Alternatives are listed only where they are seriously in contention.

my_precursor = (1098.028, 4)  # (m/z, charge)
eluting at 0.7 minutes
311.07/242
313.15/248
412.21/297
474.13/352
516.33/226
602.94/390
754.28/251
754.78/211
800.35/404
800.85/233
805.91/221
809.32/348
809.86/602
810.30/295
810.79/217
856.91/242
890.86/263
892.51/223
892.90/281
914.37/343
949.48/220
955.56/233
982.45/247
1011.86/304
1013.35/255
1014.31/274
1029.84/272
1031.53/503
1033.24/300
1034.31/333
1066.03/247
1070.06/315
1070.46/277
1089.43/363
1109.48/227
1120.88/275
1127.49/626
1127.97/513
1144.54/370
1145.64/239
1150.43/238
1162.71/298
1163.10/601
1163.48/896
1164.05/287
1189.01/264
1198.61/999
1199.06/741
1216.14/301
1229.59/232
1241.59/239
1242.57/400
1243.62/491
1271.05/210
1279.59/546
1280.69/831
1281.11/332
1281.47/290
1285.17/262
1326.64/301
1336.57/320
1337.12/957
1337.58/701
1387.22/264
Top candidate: QALVEFEDVLGAC(+57.02)NAVNYAADNQIYIAGHPAFVN(+0.98)YSTSQK
Probability correct: 55%
Alternatives: QALVEFEDVLGAC(+57.02)NAVNYAADNQIYIAGHPAFVNYSTSQ(+0.98)K - 20%
Precursor neutral mass: 4388.083 Da
Annotation (best match):
313.15  b3
412.21  b4
754.28  y14++
892.51  y16++
914.37  b8-H2O
1013.35  b9-H2O or y18++
1031.53  b9
1070.06  y19++
1127.49  y20++
1144.54  b10
1163.48  y21++
1198.61  y22++
1242.57  y11
1271.05  y23-H2O++
1326.64  y36+++
1337.12  y24++

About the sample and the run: Taxon: Homo sapiens. Digestion enzyme: trypsin. These are HCD spectra acquired on Orbitrap Fusion Lumos. Expect fragment mass errors of up to 0.5 m/z.